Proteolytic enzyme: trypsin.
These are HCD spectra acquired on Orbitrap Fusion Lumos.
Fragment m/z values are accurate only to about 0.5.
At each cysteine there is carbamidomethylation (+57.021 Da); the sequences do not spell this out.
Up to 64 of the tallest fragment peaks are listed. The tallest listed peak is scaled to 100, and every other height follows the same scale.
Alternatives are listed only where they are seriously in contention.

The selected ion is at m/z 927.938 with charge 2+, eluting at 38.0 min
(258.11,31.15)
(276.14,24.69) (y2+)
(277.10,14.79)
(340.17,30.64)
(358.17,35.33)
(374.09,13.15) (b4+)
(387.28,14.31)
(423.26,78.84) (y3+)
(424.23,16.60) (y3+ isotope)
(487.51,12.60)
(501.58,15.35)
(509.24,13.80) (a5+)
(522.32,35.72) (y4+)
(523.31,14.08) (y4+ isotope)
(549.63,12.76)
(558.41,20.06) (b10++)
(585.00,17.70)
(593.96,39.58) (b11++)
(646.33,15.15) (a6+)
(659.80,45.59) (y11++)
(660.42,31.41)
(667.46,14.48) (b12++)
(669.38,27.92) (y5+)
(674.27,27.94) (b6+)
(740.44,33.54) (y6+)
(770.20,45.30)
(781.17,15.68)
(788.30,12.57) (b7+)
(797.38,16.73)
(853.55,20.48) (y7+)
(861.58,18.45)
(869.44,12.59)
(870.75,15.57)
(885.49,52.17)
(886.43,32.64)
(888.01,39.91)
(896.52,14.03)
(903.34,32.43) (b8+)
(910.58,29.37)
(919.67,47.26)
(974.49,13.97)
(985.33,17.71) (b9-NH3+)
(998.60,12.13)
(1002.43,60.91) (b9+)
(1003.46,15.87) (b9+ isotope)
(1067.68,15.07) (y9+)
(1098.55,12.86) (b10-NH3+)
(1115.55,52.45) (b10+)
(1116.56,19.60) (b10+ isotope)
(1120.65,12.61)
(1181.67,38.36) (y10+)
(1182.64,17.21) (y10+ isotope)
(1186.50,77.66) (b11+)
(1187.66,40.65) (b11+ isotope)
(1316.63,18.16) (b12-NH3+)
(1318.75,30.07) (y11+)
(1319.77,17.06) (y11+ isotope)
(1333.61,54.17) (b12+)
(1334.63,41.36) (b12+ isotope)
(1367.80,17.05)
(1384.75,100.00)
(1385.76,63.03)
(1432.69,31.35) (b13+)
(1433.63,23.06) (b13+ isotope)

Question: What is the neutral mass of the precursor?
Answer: It is 1853.861 Da, since (m/z − 1.00728) × 2 gives that value.

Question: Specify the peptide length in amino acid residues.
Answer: Number of residues: 16.

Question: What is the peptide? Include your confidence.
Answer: NSDGYHNDVIAFVFEK
Certainty: secure
Not ruled out: none

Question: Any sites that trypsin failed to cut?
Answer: No site was missed.

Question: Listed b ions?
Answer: b4, b6, b7, b8, b9, b10, b11, b12 and b13.